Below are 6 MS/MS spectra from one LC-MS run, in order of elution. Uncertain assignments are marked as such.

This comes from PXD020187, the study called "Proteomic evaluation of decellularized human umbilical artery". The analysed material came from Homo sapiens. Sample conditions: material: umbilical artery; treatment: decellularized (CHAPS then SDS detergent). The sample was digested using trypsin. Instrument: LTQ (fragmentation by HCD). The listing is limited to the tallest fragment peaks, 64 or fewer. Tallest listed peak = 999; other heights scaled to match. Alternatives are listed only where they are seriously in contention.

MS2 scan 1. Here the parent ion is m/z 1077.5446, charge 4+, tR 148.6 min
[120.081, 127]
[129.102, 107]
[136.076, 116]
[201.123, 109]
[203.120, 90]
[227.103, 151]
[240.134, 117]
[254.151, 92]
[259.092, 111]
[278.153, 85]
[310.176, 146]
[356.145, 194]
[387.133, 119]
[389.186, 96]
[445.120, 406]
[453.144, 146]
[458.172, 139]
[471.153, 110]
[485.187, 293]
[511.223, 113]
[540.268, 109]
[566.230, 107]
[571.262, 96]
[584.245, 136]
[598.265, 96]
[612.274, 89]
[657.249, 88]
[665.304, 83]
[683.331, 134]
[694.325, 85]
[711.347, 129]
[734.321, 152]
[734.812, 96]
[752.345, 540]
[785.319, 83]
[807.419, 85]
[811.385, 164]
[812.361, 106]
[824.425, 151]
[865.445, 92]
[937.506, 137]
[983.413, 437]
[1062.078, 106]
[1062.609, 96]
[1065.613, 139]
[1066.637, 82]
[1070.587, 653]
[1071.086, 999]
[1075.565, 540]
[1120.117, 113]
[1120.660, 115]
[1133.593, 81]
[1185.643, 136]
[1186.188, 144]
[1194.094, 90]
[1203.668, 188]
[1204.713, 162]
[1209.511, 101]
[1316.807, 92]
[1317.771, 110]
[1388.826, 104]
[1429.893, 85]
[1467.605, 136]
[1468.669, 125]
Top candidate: VTYM(ox)TAQGDPEEEVIGTVMVPGSQNNLLLKPLLPDTEYK as its M+1 isotope
Conf.: fairly high, 90%
Mods: oxidation on M4; Bonds covered: 15 of 38; Residues whose order the peaks leave open: V1-T2, Y3-M4, A6-D9, P10-E11, V14-V18, P21-L29, P31-L32, P34-D35, T36-E37, Y38-K39
Labelled peaks:
[120.081, 127] <?>
[129.102, 107] <y1-H2O>
[136.076, 116] <immonium Y>
[201.123, 109] <b2>
[203.120, 90] <?>
[227.103, 151] <internal-PE>
[240.134, 117] <?>
[254.151, 92] <internal-VPG>
[259.092, 111] <internal-EE>
[278.153, 85] <?>
[310.176, 146] <y2>
[356.145, 194] <internal-PEE>
[387.133, 119] <?>
[389.186, 96] <internal-GTVM>
[445.120, 406] <?>
[453.144, 146] <?>
[458.172, 139] <?>
[471.153, 110] <?>
[485.187, 293] <internal-PEEE>
[511.223, 113] <b4>
[540.268, 109] <y4>
[566.230, 107] <?>
[571.262, 96] <?>
[584.245, 136] <?>
[598.265, 96] <internal-PGSQNN>
[612.274, 89] <b5>
[657.249, 88] <?>
[665.304, 83] <b6-H2O>
[683.331, 134] <?>
[694.325, 85] <?>
[711.347, 129] <?>
[734.321, 152] <y6-H2O>
[734.812, 96] <?>
[752.345, 540] <y6>
[785.319, 83] <?>
[807.419, 85] <?>
[811.385, 164] <?>
[812.361, 106] <?>
[824.425, 151] <?>
[865.445, 92] <y7>
[937.506, 137] <?>
[983.413, 437] <b9>
[1062.078, 106] <y19-NH3 2+>
[1062.609, 96] <?>
[1065.613, 139] <?>
[1066.637, 82] <?>
[1070.587, 653] <y19 2+>
[1071.086, 999] <y19 2+ 13C>
[1075.565, 540] <y9>
[1120.117, 113] <y20 2+>
[1120.660, 115] <?>
[1133.593, 81] <?>
[1185.643, 136] <y21 2+>
[1186.188, 144] <?>
[1194.094, 90] <?>
[1203.668, 188] <y10>
[1204.713, 162] <?>
[1209.511, 101] <b11>
[1316.807, 92] <?>
[1317.771, 110] <?>
[1388.826, 104] <?>
[1429.893, 85] <?>
[1467.605, 136] <b13>
[1468.669, 125] <?>

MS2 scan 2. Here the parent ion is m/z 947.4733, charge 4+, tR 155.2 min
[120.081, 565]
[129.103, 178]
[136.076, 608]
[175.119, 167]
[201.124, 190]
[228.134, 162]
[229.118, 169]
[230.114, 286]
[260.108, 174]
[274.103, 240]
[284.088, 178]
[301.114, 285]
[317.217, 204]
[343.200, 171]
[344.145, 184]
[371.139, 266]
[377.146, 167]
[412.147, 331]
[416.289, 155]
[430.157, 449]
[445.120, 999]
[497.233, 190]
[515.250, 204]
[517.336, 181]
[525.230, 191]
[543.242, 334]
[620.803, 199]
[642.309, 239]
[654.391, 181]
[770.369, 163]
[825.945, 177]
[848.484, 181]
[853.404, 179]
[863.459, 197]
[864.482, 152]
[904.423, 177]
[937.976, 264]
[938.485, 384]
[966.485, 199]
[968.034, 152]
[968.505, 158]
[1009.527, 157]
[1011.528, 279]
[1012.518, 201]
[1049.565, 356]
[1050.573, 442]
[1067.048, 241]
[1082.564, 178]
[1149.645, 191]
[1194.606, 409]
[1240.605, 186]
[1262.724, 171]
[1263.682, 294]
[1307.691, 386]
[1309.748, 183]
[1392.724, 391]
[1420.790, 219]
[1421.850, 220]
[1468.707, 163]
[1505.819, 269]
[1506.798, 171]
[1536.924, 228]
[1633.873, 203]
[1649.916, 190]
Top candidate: EGDQIVGATIYFDN(deam)LQSGEVTQLLNTMGHHTVGLK
Conf.: very low, 35%
Could also be: EGDQIVGATIYFDNLQSGEVTQLLNTMGHHTVGLK as its M+1 isotope [very low, 25%]; EGDQIVGATIYFDNLQ(deam)SGEVTQLLNTMGHHTVGLK [very low, 15%]; EGDQIVGATIYFDNLQSGEVTQ(deam)LLNTMGHHTVGLK [very low, 10%]
Labelled peaks, assuming the first:
[120.081, 565] <immonium F>
[129.103, 178] <y1-H2O>
[136.076, 608] <immonium Y>
[175.119, 167] <?>
[201.124, 190] <internal-VT>
[228.134, 162] <internal-LN>
[229.118, 169] <internal-N(deam)L>
[230.114, 286] <internal-TQ>
[260.108, 174] <?>
[274.103, 240] <a3>
[284.088, 178] <b3-H2O>
[301.114, 285] <internal-GDQ>
[317.217, 204] <y3>
[343.200, 171] <internal-TQL>
[344.145, 184] <internal-DN(deam)L>
[371.139, 266] <?>
[377.146, 167] <?>
[412.147, 331] <b4-H2O>
[416.289, 155] <y4>
[430.157, 449] <b4>
[445.120, 999] <?>
[497.233, 190] <?>
[515.250, 204] <a5>
[517.336, 181] <y5>
[525.230, 191] <b5-H2O>
[543.242, 334] <b5>
[620.803, 199] <?>
[642.309, 239] <b6>
[654.391, 181] <y6>
[770.369, 163] <b8>
[825.945, 177] <?>
[848.484, 181] <y8>
[853.404, 179] <b9-H2O>
[863.459, 197] <?>
[864.482, 152] <?>
[904.423, 177] <?>
[937.976, 264] <?>
[938.485, 384] <?>
[966.485, 199] <b10-H2O>
[968.034, 152] <?>
[968.505, 158] <?>
[1009.527, 157] <?>
[1011.528, 279] <y19 2+>
[1012.518, 201] <?>
[1049.565, 356] <?>
[1050.573, 442] <?>
[1067.048, 241] <y20-NH3 2+>
[1082.564, 178] <?>
[1149.645, 191] <?>
[1194.606, 409] <y11>
[1240.605, 186] <?>
[1262.724, 171] <?>
[1263.682, 294] <?>
[1307.691, 386] <y12>
[1309.748, 183] <?>
[1392.724, 391] <?>
[1420.790, 219] <y13>
[1421.850, 220] <?>
[1468.707, 163] <?>
[1505.819, 269] <?>
[1506.798, 171] <?>
[1536.924, 228] <?>
[1633.873, 203] <?>
[1649.916, 190] <?>

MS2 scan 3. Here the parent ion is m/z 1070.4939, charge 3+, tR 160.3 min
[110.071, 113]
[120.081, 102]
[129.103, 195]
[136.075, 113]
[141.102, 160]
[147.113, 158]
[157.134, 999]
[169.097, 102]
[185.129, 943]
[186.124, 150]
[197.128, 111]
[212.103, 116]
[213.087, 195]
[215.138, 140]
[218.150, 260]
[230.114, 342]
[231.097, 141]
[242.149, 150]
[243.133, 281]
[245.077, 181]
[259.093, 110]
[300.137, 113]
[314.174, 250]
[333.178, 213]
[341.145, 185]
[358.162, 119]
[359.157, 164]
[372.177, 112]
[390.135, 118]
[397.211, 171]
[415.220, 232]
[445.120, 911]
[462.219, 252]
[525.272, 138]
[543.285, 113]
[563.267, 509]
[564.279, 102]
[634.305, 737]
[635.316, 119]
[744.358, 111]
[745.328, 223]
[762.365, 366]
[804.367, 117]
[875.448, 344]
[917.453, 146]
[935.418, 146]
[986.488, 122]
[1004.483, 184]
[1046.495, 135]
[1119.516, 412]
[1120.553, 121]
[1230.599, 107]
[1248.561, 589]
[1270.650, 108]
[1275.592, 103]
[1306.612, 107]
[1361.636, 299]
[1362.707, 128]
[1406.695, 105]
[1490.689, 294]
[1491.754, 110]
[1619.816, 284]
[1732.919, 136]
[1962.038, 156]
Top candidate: ALETQMEEMK(cam)TQLEELEDELQATEDAK
Conf.: low, 60%
Labelled peaks:
[110.071, 113] <?>
[120.081, 102] <?>
[129.103, 195] <y1-H2O>
[136.075, 113] <?>
[141.102, 160] <?>
[147.113, 158] <y1>
[157.134, 999] <a2>
[169.097, 102] <?>
[185.129, 943] <b2>
[186.124, 150] <?>
[197.128, 111] <?>
[212.103, 116] <internal-TQ-H2O>
[213.087, 195] <internal-ET-H2O>
[215.138, 140] <internal-LE-CO>
[218.150, 260] <y2>
[230.114, 342] <internal-TQ>
[231.097, 141] <internal-ET>
[242.149, 150] <internal-QL>
[243.133, 281] <internal-LE>
[245.077, 181] <internal-ED>
[259.093, 110] <internal-EE>
[300.137, 113] <?>
[314.174, 250] <b3>
[333.178, 213] <y3>
[341.145, 185] <internal-ETQ-H2O>
[358.162, 119] <internal-LED>
[359.157, 164] <internal-ETQ>
[372.177, 112] <internal-LEE>
[390.135, 118] <internal-MEE>
[397.211, 171] <b4-H2O>
[415.220, 232] <b4>
[445.120, 911] <?>
[462.219, 252] <y4>
[525.272, 138] <b5-H2O>
[543.285, 113] <b5>
[563.267, 509] <y5>
[564.279, 102] <y5 13C>
[634.305, 737] <y6>
[635.316, 119] <y6 13C>
[744.358, 111] <y7-H2O>
[745.328, 223] <?>
[762.365, 366] <y7>
[804.367, 117] <?>
[875.448, 344] <y8>
[917.453, 146] <?>
[935.418, 146] <?>
[986.488, 122] <y9-H2O>
[1004.483, 184] <y9>
[1046.495, 135] <?>
[1119.516, 412] <y10>
[1120.553, 121] <?>
[1230.599, 107] <?>
[1248.561, 589] <b10>
[1270.650, 108] <?>
[1275.592, 103] <?>
[1306.612, 107] <?>
[1361.636, 299] <y12>
[1362.707, 128] <?>
[1406.695, 105] <?>
[1490.689, 294] <y13>
[1491.754, 110] <?>
[1619.816, 284] <?>
[1732.919, 136] <?>
[1962.038, 156] <?>

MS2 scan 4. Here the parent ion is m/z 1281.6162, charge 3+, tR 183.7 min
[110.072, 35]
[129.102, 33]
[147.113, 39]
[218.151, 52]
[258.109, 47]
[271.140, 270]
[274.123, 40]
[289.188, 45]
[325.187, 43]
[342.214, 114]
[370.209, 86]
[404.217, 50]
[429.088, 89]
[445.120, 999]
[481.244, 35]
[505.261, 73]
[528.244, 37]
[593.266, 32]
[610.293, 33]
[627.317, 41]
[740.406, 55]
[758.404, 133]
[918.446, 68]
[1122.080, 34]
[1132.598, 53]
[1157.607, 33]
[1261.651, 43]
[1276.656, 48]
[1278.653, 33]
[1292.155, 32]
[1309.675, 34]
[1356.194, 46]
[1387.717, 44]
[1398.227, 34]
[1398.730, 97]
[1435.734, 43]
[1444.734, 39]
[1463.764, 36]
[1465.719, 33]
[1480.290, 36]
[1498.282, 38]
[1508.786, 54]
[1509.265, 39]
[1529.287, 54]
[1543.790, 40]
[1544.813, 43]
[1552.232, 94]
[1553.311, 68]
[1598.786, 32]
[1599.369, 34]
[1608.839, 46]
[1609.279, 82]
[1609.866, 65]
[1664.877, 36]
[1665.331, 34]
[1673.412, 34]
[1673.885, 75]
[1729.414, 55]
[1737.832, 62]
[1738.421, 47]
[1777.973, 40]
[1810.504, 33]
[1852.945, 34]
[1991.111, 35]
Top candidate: VGNVQELSELSEQVLETLHDAMHETLC(cam)PGVTDAAK and a sodium ion in place of a proton (+21.982 Da), position not fixed by the fragments
Conf.: low, 40%
Labelled peaks:
[110.072, 35] <immonium H>
[129.102, 33] <a2>
[147.113, 39] <y1>
[218.151, 52] <y2>
[258.109, 47] <internal-DAA>
[271.140, 270] <b3>
[274.123, 40] <?>
[289.188, 45] <y3>
[325.187, 43] <?>
[342.214, 114] <a4>
[370.209, 86] <b4>
[404.217, 50] <y4>
[429.088, 89] <?>
[445.120, 999] <?>
[481.244, 35] <b5-NH3>
[505.261, 73] <y5>
[528.244, 37] <?>
[593.266, 32] <?>
[610.293, 33] <b6-NH3>
[627.317, 41] <b6>
[740.406, 55] <b7>
[758.404, 133] <y8>
[918.446, 68] <y9>
[1122.080, 34] <b20 2+>
[1132.598, 53] <y11>
[1157.607, 33] <b21 2+>
[1261.651, 43] <y12>
[1276.656, 48] <?>
[1278.653, 33] <?>
[1292.155, 32] <?>
[1309.675, 34] <?>
[1356.194, 46] <b24 2+>
[1387.717, 44] <?>
[1398.227, 34] <?>
[1398.730, 97] <y13>
[1435.734, 43] <y26-NH3 2+>
[1444.734, 39] <?>
[1463.764, 36] <?>
[1465.719, 33] <?>
[1480.290, 36] <?>
[1498.282, 38] <?>
[1508.786, 54] <?>
[1509.265, 39] <?>
[1529.287, 54] <?>
[1543.790, 40] <?>
[1544.813, 43] <?>
[1552.232, 94] <y28 2+>
[1553.311, 68] <?>
[1598.786, 32] <?>
[1599.369, 34] <?>
[1608.839, 46] <b15-NH3>
[1609.279, 82] <?>
[1609.866, 65] <b15-NH3 13C>
[1664.877, 36] <?>
[1665.331, 34] <?>
[1673.412, 34] <?>
[1673.885, 75] <?>
[1729.414, 55] <?>
[1737.832, 62] <?>
[1738.421, 47] <?>
[1777.973, 40] <?>
[1810.504, 33] <?>
[1852.945, 34] <?>
[1991.111, 35] <?>

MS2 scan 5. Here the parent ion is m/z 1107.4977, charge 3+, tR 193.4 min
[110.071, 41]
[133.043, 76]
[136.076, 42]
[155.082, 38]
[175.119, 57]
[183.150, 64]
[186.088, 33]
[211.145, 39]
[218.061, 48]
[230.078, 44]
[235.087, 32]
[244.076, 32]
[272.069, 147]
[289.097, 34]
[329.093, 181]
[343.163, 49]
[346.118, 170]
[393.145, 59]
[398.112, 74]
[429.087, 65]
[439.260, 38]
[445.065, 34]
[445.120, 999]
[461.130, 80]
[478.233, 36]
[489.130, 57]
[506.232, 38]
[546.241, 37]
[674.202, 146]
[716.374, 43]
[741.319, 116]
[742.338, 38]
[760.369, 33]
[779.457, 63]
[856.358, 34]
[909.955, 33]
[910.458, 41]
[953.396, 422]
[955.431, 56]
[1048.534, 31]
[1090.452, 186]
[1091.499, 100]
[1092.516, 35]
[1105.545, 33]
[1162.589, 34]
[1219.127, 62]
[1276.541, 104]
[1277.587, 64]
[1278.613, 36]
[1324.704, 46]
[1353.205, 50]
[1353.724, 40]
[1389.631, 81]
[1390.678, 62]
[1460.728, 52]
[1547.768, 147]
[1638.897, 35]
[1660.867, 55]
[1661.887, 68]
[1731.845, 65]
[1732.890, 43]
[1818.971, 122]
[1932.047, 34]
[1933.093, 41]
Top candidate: unknown

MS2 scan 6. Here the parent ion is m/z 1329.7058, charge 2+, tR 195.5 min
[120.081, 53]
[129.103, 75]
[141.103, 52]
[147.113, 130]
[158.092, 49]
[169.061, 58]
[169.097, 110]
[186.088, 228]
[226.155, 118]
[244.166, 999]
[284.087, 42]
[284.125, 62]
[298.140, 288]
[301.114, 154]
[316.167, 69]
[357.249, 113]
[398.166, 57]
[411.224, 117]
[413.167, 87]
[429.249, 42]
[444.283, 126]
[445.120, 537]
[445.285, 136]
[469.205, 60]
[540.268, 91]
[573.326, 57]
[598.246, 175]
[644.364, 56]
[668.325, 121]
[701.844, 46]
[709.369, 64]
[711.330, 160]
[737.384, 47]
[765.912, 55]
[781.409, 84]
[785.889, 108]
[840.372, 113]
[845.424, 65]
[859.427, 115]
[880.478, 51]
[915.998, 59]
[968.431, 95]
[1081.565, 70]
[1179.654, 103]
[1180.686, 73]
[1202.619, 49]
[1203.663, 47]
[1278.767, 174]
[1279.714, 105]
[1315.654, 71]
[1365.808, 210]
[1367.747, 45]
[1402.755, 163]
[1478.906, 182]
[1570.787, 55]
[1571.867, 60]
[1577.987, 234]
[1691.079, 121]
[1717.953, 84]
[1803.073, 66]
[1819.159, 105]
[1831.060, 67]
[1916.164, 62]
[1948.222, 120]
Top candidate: no confident match